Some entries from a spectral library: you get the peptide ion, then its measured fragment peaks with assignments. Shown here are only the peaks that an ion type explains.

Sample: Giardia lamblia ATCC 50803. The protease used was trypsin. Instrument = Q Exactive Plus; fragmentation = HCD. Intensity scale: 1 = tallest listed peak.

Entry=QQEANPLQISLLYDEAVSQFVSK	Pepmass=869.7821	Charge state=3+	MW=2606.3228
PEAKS
1272.611 = 1.00 <y11+>
1109.551 = 0.94 <b10+>
546.277 = 0.90 <y10-H2O++>
695.377 = 0.81 <y6+>
234.145 = 0.62 <y2+>
571.249 = 0.57 <b5+>
242.150 = 0.54 <int. LQ>
339.204 = 0.50 <int. PLQ>
1385.690 = 0.48 <y12+>
794.441 = 0.48 <y7+>
781.377 = 0.46 <b7+>
240.098 = 0.43 <b2-NH3+>
1091.549 = 0.41 <b10-H2O+>
480.282 = 0.37 <y4+>
909.456 = 0.23 <b8+>
1585.828 = 0.23 <y14+>
764.358 = 0.22 <b7-NH3+>
865.487 = 0.22 <y8+>
1005.505 = 0.21 <b9-NH3+>
553.238 = 0.21 <b5-H2O+>
994.528 = 0.20 <y9+>
201.122 = 0.18 <int. IS>
216.098 = 0.18 <int. SQ>
1022.524 = 0.18 <b9+>
554.222 = 0.14 <b5-NH3+>
369.142 = 0.13 <b3-NH3+>
892.420 = 0.13 <b8-NH3+>
333.210 = 0.12 <y3+>
363.166 = 0.12 <int. SQF>
314.207 = 0.11 <int. ISL>
408.137 = 0.10 <int. YDE>
Confidence: 0.99

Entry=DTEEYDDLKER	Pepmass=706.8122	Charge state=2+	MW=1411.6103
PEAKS
938.458 = 1.00 <y7+>
775.394 = 0.69 <y6+>
1067.500 = 0.66 <y8+>
328.113 = 0.65 <b3-H2O+>
199.071 = 0.63 <b2-H2O+>
189.087 = 0.59 <a2+>
217.082 = 0.53 <b2+>
660.368 = 0.47 <y5+>
545.340 = 0.39 <y4+>
175.119 = 0.37 <y1+>
102.055 = 0.35 <Imm-E>
589.769 = 0.34 <y9-H2O++>
1196.543 = 0.33 <y9+>
259.092 = 0.33 <int. EE>
346.124 = 0.29 <b3+>
598.775 = 0.28 <y9++>
136.076 = 0.27 <Imm-Y>
475.167 = 0.24 <b4+>
432.257 = 0.22 <y3+>
304.162 = 0.22 <y2+>
697.805 = 0.19 <prec-H2O++>
534.253 = 0.19 <y8++>
231.097 = 0.17 <int. TE>
525.247 = 0.16 <y8-H2O++>
649.299 = 0.16 <y10++>
469.732 = 0.14 <y7++>
1049.485 = 0.12 <y8-H2O+>
457.157 = 0.12 <b4-H2O+>
1178.525 = 0.10 <y9-H2O+>
241.081 = 0.09 <int. EE-H2O>
213.087 = 0.08 <int. TE-H2O>
203.102 = 0.07 <int. TE-CO>
Confidence: 0.99